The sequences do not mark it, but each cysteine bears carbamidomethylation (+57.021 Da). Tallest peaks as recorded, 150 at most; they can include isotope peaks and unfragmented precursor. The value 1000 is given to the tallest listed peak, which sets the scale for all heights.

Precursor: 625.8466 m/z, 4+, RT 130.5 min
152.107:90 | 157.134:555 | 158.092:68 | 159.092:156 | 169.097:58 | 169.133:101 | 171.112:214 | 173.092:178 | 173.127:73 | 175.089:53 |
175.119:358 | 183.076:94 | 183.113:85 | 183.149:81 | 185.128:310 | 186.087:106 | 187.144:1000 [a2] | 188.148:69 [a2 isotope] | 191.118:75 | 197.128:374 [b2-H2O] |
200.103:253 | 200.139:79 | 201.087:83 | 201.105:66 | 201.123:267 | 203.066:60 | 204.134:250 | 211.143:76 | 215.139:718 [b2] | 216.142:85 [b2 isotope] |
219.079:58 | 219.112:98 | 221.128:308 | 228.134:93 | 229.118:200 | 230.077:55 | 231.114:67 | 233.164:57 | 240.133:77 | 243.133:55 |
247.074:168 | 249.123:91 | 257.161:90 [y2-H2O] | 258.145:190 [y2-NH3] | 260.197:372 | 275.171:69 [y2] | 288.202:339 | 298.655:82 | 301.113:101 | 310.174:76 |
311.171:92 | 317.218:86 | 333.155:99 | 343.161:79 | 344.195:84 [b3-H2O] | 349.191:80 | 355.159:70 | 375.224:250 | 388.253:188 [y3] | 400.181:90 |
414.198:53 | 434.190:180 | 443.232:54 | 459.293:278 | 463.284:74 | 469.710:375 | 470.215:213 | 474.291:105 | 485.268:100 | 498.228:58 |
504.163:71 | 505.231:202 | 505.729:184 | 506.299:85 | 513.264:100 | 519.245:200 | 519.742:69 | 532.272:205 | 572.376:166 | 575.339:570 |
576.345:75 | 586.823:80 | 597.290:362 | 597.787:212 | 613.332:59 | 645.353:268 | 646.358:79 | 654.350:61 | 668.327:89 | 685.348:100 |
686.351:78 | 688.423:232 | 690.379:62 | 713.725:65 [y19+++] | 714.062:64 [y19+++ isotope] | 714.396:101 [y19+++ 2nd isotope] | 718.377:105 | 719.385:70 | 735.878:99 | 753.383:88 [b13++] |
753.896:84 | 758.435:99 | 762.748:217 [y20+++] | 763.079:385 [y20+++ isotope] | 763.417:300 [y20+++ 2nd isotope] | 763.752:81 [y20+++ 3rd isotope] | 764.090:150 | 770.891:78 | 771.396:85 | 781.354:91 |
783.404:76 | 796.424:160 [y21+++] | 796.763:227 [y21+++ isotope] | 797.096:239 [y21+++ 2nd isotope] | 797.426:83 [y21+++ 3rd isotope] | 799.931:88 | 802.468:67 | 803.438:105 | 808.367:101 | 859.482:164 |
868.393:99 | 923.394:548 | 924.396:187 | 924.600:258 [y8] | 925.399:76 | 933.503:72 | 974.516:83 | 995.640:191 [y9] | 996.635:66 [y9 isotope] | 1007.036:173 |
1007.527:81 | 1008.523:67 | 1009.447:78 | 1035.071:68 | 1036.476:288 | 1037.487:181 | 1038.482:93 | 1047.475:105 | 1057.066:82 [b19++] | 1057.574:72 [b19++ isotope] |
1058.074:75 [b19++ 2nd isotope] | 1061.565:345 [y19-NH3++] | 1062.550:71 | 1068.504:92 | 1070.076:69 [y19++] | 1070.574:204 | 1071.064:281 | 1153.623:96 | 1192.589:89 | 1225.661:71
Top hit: ITFADEDRELAMLAGLRPILQK (0.60)
Precursor neutral mass: 2499.357 Da
Probably mixed in: VADNITAMSDGNLTVDLK, 3+, precursor 626.31. Ions: 171.11 -> b2 | 260.20 -> y2 | 375.22 -> y3 | 400.18 -> b4 | 474.29 -> y4 | 513.26 -> b5 | 575.34 -> y5 | 685.35 -> b7 | 688.42 -> y6 | 802.47 -> y7 | 974.52 -> y9 | 1192.59 -> y11

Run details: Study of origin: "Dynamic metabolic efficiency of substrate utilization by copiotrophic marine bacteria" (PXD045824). Organisms in this study: Alteromonas macleodii and Ruegeria pomeroyi DSS-3. Recorded for this sample: strain: DSS-3; material: cells; medium: glucose + acetate. The peptides come from proteins digested with trypsin. The mass spectrometer used for acquisition was Orbitrap Fusion.